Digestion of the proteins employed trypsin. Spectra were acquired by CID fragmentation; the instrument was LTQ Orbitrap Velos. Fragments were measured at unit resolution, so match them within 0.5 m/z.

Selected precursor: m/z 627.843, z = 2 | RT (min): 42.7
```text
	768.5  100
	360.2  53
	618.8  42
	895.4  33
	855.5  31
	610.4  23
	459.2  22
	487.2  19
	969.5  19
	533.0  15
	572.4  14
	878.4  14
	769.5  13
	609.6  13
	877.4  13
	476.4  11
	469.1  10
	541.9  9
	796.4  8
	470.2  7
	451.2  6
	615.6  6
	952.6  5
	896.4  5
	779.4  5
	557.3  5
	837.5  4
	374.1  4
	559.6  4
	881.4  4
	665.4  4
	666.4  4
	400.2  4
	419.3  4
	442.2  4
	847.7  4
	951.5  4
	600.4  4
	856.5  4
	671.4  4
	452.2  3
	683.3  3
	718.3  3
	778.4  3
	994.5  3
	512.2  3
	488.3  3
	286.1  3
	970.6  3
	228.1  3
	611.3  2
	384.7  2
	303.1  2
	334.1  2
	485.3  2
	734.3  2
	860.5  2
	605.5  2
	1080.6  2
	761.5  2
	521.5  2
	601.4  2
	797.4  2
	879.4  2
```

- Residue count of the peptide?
  It has 13 residues.

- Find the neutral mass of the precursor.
  1253.671 Da, i.e. (m/z − 1.00728) × 2.

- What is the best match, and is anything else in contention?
  GDINSPVLVGGAR
Confidence: almost certain

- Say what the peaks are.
  768.5 [y8], 360.2 [y4], 618.8 [prec-18(2+)], 895.4 [b9], 855.5 [y9], 459.2 [y5], 487.2 [b5], 969.5 [y10], 533.0 [y11-18(2+)], 572.4 [y6], 878.4 [b9-17], 769.5 [y8 iso1], 877.4 [b9-18], 476.4 [y10-18(2+)], 469.1 [b5-18], 541.9 [y11(2+)], 796.4 [b8], 896.4 [b9 iso1], 779.4 [b8-17], 837.5 [y9-18], 665.4 [b7-18], 400.2 [b4], 442.2 [y5-17], 951.5 [y10-18], 856.5 [y9 iso1], 671.4 [y7], 683.3 [b7], 778.4 [b8-18], 488.3 [b5 iso1], 286.1 [b3], 970.6 [y10 iso1], 228.1 [y2-18], 303.1 [y3], 485.3 [y10(2+)], 1080.6 [b12], 797.4 [b8 iso1], 879.4 [b9-17 iso1]

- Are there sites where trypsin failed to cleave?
  None were missed.

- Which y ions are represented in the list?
  y3, y4, y5, y6, y7, y8, y9, y10 and y11.

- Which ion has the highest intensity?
  The ion at m/z 768.5 is y8, corresponding to the last 8 residues (PVLVGGAR), charge 1+.